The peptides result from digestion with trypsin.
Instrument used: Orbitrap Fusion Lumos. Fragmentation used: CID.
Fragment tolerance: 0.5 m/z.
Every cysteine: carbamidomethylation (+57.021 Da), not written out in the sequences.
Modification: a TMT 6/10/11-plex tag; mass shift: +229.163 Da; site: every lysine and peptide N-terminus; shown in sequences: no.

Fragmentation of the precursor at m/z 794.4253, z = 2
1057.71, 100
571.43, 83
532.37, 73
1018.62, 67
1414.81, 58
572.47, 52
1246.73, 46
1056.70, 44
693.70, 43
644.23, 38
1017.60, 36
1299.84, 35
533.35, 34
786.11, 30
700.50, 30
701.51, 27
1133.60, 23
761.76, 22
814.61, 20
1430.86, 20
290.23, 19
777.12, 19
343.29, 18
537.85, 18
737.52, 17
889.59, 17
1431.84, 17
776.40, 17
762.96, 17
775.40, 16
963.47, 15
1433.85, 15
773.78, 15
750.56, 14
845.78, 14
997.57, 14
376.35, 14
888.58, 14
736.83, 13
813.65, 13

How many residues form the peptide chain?
Residue count: 12.

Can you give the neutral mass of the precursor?
The m/z less the proton mass (1.00728), all multiplied by 2, is 1586.836 Da.

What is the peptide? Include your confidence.
ILDEIGADIEDR (0.99)

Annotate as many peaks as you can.
290.23	y2
532.37	y4
775.40	y7
888.58	y8
1017.60	y9
343.29	b1
571.43	b3
700.50	b4
813.65	b5
1056.70	b8
533.35	y4 isotope

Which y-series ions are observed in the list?
y2, y4, y7, y8 and y9.

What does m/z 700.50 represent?
mz=700.50; ion=b4; description=the first 4 residues (ILDE), charge 1+

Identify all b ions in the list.
b1, b3, b4, b5 and b8.

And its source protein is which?
Pyrroline-5-carboxylate reductase 1, mitochondrial (PYCR1, P32322), residues 78 to 89.